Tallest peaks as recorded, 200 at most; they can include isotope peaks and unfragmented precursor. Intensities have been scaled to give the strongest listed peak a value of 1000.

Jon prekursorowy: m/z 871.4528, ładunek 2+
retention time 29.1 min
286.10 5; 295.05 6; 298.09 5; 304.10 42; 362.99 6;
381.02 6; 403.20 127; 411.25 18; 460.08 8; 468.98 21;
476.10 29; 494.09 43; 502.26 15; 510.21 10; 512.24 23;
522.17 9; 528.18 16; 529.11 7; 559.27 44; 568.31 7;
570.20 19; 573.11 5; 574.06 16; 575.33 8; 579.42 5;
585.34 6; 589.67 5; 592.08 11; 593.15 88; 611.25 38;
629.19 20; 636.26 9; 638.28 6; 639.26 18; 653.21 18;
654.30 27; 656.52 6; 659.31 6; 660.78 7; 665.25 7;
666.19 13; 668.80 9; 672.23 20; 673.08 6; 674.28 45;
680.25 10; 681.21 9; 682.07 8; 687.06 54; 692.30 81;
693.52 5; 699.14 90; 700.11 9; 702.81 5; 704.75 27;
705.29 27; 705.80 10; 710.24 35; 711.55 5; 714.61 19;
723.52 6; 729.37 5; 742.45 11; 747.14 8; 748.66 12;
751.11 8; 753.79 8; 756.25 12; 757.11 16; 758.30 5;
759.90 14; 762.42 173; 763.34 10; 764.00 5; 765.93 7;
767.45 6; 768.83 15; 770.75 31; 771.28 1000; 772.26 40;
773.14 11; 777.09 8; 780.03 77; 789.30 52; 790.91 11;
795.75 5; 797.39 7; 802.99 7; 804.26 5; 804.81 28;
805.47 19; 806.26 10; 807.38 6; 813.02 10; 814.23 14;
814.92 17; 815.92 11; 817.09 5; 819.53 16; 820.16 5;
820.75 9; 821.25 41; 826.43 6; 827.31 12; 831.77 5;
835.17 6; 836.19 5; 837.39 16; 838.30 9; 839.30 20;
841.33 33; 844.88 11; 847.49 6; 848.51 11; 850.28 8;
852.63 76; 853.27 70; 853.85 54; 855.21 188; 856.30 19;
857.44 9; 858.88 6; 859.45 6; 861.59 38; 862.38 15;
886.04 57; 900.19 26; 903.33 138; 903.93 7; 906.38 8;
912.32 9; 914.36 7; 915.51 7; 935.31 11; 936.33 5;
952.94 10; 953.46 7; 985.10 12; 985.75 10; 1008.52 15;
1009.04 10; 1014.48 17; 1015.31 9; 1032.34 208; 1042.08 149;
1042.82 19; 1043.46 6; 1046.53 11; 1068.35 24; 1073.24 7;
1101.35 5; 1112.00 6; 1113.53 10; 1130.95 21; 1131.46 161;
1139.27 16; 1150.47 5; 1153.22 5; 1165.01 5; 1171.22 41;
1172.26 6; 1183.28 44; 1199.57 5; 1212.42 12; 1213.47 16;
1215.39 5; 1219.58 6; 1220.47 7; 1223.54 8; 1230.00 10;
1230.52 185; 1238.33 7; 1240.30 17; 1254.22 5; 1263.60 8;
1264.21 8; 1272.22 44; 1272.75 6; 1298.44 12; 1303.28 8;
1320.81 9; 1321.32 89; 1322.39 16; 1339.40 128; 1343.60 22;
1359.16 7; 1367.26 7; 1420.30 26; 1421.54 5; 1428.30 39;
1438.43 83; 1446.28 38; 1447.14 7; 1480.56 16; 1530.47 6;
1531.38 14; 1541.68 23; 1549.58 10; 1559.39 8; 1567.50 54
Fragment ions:
y2	304.10
y3	403.20
y5	559.27
y6	674.28
y7	789.30
y8	903.33
y9	1032.34
y10	1131.46
y11	1230.52
y12	1343.60
y14	1541.68
y14²⁺	771.28
b5	512.24
b6	611.25
b7	710.24
b8	839.30
b10	1068.35
b13	1339.40
y14-H2O²⁺	762.42
b5-H2O	494.09
b6-H2O	593.15
b7-H2O	692.30
Shortlist:
1) SIPTIVVENDDGVVER, 0.99
Calculated mass: 1740.8894 Da; Bond coverage: 11 of 15; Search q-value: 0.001; Source protein: Thioredoxin (trxA2, Q9HMD0); Residues whose order the peaks leave open: S1-I2, P3-T4, G12-V13, E15-R16

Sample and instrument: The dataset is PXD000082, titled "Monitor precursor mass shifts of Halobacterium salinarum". Organisms in this study: Halobacterium salinarum and Homo sapiens. Conditions of this sample: strain: NRC-1; material: gas vesicle-depleted cell lysate; medium: complex Halobacterium medium with trace metals (CM+). The protein sample was treated with trypsin for digestion. MS2 spectra: CID, acquired on LTQ Orbitrap. Expect fragment mass errors of up to 0.5 m/z.